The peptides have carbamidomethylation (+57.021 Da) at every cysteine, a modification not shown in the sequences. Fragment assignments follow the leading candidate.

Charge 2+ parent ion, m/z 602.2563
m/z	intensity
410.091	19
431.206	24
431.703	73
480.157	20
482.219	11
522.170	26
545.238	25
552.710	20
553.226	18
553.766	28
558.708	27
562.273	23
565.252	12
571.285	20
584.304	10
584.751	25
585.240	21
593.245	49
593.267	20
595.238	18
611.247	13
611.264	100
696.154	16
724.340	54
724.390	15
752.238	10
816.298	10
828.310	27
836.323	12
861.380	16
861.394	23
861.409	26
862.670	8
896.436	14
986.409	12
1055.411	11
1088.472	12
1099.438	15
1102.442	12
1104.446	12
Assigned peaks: 482.219 y3 | 611.264 y4 | 724.340 y5 | 861.409 y6 | 431.206 y6 2+ | 1104.446 y7 | 552.710 y7 2+ | 480.157 b3 | 593.245 b4 | 565.252 a4
Candidate peptides:
1. VY(+79.97)HIECFR, probability 0.99
Mods: phosphorylation on Y2
Molecular formula: C51H75N14O16PS
Theoretical neutral mass: 1202.4944 Da
Backbone bonds with an ion: 5 of 7
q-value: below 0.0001
Observed mass: 1202.498 Da

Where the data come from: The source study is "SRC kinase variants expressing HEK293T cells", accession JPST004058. The specimen is from Homo sapiens. Sample conditions: strain: HEK293T; material: cell lysate; extract: TiO2 phosphopeptide enrichment. Proteolytic enzyme: trypsin.